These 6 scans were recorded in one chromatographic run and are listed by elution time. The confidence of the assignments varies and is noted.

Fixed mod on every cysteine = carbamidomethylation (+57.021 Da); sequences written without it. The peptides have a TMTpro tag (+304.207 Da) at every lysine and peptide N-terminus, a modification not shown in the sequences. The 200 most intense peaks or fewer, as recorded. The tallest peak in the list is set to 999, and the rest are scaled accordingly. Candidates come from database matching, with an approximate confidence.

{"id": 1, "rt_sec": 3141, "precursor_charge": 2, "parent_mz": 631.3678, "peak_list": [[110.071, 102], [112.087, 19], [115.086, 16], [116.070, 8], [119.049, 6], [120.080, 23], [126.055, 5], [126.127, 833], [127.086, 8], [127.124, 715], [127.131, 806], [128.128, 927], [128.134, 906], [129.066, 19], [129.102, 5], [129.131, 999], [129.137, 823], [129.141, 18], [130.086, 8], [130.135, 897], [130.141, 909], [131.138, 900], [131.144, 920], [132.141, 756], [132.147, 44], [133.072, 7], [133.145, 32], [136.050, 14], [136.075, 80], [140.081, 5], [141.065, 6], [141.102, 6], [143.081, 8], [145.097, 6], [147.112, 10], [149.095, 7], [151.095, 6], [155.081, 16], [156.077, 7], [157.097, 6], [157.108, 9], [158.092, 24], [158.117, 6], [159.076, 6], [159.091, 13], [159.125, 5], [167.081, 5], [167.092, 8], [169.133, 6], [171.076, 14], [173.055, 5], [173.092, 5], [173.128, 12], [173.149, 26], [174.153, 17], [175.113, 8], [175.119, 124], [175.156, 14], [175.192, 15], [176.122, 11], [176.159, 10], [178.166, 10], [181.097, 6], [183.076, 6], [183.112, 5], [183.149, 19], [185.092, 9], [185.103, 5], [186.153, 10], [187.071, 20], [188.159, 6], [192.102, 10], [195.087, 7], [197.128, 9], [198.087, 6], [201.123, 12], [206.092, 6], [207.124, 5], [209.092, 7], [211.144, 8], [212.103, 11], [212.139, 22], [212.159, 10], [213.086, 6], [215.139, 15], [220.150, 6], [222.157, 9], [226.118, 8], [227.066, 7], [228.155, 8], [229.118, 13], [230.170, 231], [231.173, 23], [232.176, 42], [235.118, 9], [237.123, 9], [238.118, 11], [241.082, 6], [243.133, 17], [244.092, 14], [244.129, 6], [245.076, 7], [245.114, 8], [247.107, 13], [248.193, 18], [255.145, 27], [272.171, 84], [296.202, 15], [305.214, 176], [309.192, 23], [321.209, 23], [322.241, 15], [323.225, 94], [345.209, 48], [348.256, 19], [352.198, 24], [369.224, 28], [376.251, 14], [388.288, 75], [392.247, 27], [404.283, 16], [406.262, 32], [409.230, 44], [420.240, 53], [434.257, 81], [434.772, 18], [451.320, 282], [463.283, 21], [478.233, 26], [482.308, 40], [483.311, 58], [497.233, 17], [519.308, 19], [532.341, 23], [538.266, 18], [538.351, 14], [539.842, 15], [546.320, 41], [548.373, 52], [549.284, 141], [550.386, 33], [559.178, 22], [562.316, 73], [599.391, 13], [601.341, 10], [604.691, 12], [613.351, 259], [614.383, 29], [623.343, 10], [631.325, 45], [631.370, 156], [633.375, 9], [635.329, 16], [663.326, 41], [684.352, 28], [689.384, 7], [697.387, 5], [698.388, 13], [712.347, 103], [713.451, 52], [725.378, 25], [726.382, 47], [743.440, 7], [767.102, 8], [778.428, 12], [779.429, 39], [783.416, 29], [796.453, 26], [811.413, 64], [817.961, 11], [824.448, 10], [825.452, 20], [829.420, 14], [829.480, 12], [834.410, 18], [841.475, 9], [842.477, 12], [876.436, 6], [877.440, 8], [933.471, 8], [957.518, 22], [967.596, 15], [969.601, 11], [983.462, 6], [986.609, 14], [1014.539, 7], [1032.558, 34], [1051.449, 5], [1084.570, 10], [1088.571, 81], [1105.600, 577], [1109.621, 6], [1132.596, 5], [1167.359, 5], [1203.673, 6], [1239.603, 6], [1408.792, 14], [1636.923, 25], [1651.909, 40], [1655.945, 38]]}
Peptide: unassigned

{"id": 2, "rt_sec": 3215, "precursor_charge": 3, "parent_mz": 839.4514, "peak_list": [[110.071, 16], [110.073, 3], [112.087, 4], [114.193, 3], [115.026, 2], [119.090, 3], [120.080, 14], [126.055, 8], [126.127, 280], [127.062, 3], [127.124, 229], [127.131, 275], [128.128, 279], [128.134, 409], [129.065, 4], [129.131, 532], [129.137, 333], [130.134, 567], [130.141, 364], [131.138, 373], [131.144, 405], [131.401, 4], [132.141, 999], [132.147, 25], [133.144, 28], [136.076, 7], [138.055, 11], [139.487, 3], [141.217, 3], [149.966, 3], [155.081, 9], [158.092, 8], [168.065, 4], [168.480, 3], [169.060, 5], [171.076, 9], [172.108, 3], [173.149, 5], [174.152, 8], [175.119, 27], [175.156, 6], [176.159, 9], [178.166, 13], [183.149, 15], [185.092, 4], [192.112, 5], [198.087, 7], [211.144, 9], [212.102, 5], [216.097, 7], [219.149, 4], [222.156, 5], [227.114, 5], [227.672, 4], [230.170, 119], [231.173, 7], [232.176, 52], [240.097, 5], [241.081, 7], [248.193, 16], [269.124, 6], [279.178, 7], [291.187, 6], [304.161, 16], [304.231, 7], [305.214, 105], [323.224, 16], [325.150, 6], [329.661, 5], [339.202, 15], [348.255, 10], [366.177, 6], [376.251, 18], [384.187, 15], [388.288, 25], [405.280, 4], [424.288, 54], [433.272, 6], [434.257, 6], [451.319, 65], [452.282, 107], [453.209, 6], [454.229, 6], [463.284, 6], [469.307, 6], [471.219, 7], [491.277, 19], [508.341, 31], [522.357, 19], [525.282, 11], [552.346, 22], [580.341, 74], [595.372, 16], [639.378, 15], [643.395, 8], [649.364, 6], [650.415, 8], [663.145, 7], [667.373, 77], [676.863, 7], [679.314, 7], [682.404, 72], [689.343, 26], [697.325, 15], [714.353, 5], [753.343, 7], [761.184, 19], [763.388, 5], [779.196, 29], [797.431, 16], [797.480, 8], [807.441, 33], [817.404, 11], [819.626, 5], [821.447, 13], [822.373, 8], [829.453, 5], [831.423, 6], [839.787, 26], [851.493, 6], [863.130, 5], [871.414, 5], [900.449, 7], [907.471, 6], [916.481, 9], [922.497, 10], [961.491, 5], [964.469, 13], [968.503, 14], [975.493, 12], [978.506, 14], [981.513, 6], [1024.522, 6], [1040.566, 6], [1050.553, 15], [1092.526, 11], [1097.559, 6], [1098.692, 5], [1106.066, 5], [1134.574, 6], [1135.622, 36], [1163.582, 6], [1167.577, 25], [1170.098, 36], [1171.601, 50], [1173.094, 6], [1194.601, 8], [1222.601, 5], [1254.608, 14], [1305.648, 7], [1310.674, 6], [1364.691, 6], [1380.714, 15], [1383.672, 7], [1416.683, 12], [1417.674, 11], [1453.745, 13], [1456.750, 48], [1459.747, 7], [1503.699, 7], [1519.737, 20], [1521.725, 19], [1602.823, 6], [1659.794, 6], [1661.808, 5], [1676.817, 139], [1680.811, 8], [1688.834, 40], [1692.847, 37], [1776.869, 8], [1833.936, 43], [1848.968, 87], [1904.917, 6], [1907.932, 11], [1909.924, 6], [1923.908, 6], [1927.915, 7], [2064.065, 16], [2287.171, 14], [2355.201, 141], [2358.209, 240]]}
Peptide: unassigned

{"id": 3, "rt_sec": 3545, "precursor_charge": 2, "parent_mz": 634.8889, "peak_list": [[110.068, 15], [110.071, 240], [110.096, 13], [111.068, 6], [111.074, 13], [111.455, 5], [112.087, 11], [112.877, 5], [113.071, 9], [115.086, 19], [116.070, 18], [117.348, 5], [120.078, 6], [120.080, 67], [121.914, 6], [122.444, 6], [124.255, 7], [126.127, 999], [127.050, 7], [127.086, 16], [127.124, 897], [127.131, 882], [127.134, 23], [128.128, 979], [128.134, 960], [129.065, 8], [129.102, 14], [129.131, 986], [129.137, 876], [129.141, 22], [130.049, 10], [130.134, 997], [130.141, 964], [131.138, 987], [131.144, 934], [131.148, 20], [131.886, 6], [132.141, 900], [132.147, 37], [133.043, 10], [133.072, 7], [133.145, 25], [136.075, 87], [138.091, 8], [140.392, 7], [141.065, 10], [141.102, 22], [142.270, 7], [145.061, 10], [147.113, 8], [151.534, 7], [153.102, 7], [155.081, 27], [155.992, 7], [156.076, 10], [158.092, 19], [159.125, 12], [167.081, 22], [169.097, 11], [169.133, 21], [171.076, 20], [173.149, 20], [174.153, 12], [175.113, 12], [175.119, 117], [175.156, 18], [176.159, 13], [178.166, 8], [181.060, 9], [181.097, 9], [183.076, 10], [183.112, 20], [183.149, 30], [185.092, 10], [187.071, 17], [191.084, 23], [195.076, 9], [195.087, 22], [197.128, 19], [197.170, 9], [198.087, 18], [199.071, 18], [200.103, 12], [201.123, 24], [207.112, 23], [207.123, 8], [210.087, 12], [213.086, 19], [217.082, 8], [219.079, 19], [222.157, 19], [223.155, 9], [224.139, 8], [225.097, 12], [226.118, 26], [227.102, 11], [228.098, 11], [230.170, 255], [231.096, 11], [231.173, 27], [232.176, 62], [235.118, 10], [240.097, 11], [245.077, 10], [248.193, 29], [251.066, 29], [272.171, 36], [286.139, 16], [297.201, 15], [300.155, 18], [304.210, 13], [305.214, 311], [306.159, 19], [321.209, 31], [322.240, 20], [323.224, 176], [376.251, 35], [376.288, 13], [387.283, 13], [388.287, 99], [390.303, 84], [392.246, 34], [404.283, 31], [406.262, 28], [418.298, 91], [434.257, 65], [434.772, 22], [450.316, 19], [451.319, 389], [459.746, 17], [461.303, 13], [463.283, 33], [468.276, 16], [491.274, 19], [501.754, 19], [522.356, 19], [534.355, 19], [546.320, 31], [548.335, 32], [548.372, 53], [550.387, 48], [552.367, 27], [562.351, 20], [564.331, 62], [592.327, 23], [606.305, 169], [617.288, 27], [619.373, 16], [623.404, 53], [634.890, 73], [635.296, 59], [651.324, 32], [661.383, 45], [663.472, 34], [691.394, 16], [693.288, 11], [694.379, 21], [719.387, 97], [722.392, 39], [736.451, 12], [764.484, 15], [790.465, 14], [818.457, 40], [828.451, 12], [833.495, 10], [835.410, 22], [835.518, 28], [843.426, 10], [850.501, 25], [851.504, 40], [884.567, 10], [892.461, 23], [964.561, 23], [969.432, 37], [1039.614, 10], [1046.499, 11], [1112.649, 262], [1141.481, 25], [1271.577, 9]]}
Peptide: not identified

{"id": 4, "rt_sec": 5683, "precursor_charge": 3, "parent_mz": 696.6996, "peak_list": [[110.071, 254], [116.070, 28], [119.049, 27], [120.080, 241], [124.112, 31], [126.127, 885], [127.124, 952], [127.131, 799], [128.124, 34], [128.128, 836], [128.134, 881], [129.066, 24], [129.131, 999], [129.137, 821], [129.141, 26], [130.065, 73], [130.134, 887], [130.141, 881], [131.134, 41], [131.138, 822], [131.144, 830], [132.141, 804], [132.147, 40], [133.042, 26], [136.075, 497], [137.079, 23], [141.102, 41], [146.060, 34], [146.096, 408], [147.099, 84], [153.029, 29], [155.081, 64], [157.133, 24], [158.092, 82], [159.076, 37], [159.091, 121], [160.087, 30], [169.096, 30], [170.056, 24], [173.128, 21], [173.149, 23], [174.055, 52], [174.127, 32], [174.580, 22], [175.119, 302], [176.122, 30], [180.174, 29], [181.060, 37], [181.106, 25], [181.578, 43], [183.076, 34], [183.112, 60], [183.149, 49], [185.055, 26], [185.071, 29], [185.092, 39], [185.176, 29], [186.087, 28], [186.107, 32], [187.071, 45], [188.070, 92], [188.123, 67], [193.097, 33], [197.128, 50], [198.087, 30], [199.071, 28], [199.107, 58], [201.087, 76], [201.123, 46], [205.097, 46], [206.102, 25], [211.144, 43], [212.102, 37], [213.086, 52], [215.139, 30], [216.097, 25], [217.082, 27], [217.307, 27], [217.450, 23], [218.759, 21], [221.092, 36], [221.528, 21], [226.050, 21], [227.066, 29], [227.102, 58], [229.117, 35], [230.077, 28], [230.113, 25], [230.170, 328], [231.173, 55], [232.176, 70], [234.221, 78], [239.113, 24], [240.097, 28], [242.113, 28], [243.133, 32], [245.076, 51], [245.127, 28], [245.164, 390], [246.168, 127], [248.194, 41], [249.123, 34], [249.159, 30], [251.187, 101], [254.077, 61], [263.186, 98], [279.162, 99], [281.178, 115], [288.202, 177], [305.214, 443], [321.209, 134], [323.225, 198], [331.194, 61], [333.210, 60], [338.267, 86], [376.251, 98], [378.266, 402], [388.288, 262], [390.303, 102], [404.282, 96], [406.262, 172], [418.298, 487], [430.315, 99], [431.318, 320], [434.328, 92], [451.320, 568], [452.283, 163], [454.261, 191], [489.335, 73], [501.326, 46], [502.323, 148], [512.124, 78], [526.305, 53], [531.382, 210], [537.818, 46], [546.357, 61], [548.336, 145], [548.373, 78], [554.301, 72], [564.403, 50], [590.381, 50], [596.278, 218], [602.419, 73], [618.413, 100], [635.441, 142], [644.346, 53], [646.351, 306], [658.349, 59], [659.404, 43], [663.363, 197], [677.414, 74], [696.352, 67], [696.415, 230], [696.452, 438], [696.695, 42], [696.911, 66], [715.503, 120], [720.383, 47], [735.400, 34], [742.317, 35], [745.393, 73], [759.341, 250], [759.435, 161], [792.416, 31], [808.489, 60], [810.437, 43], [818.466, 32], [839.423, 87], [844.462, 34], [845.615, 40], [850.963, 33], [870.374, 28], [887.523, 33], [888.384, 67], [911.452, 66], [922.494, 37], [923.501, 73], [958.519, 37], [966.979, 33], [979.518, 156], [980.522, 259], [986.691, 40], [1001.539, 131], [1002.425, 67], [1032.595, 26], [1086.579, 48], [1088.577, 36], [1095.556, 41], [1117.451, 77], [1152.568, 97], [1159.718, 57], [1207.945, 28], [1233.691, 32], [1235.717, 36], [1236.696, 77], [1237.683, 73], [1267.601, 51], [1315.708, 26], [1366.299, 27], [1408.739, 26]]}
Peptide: unidentified

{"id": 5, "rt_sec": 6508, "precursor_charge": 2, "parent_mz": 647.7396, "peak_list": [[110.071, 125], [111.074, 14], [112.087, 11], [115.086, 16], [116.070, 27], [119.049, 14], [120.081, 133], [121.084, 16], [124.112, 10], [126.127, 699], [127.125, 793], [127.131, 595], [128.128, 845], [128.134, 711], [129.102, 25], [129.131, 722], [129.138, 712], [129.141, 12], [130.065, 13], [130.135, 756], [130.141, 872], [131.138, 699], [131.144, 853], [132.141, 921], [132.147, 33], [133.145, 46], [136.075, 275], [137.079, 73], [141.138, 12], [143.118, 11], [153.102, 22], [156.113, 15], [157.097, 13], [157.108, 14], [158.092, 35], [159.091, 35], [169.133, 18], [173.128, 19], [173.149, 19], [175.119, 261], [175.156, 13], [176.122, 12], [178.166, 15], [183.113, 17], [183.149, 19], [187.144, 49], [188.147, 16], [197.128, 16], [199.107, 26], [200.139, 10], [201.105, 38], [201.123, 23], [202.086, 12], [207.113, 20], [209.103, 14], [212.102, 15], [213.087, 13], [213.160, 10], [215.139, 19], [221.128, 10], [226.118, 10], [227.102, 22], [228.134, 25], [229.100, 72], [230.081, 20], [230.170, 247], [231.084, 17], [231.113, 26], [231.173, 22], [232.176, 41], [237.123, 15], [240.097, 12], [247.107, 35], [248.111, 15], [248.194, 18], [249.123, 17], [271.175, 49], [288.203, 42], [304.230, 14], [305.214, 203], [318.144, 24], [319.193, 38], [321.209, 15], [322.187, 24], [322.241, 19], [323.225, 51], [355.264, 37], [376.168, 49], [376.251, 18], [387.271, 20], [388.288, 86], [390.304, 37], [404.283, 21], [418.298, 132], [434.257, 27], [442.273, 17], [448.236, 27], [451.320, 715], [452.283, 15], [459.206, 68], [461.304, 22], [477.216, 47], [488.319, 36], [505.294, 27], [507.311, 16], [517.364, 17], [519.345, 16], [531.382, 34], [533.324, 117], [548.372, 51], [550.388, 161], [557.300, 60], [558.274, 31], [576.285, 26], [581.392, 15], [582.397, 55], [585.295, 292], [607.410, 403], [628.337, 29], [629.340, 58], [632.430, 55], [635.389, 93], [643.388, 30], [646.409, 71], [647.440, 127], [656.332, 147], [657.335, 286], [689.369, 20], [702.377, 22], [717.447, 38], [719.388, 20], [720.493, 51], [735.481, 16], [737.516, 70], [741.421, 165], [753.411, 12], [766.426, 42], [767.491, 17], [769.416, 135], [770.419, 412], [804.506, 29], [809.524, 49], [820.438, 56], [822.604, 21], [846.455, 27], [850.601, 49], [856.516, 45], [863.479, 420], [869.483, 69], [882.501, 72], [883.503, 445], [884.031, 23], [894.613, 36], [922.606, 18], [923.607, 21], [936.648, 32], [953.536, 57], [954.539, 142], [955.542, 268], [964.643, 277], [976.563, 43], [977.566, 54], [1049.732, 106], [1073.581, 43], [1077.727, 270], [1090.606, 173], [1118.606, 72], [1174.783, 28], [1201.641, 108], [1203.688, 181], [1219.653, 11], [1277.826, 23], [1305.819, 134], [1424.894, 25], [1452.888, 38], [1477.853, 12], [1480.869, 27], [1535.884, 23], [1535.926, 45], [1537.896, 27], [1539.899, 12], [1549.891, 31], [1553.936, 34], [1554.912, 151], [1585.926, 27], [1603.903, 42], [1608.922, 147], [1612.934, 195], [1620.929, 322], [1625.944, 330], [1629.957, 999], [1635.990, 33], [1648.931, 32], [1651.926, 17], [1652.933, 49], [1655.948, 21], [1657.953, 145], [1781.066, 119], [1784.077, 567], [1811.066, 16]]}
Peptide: unidentified

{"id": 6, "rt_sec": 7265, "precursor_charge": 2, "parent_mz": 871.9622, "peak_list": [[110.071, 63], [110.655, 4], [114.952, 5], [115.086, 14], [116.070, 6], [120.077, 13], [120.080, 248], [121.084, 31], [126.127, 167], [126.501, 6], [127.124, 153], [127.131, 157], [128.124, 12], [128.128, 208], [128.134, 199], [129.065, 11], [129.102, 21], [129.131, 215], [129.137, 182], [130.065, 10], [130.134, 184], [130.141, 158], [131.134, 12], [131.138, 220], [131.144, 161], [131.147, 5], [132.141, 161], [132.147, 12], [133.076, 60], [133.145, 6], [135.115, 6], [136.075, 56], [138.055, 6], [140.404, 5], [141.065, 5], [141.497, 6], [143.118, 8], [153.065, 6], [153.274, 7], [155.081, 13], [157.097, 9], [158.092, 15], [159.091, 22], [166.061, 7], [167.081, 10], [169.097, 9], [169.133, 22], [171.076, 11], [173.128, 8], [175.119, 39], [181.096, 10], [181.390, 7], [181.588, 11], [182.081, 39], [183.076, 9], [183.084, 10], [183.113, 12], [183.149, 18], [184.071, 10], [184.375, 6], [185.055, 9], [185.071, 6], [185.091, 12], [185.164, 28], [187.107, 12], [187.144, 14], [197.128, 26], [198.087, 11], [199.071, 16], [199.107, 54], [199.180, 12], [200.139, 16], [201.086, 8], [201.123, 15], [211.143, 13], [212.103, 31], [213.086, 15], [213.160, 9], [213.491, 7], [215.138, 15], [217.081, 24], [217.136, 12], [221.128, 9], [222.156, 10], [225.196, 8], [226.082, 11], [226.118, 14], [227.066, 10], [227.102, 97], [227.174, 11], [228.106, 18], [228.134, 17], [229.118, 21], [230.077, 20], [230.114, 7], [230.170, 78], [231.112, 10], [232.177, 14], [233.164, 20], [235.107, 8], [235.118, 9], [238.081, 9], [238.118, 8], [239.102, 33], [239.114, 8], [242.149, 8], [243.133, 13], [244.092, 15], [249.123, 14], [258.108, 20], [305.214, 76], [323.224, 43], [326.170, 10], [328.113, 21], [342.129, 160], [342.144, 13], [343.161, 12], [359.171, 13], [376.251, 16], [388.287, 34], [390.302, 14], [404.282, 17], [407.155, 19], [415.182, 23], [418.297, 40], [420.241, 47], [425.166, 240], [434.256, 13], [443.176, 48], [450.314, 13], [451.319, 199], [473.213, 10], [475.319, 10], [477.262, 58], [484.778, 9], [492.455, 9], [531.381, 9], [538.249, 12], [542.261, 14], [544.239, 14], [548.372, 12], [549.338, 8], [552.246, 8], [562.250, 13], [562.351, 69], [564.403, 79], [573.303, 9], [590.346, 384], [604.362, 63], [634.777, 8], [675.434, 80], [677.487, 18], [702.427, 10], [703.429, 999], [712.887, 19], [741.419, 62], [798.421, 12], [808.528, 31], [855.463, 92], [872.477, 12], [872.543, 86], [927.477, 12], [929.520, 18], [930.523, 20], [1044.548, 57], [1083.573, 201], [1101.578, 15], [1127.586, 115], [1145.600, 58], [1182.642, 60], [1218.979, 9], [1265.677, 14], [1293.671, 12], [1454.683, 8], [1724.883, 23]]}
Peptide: no reliable match

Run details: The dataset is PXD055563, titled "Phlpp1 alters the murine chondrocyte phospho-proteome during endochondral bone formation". This sample is of Mus musculus origin. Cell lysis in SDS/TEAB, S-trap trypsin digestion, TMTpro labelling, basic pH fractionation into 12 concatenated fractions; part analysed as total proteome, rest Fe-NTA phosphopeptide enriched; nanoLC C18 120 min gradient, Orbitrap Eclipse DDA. The sample: material: chondrocytes; extract: total protein (unenriched); fraction: 09. The digestion used trypsin.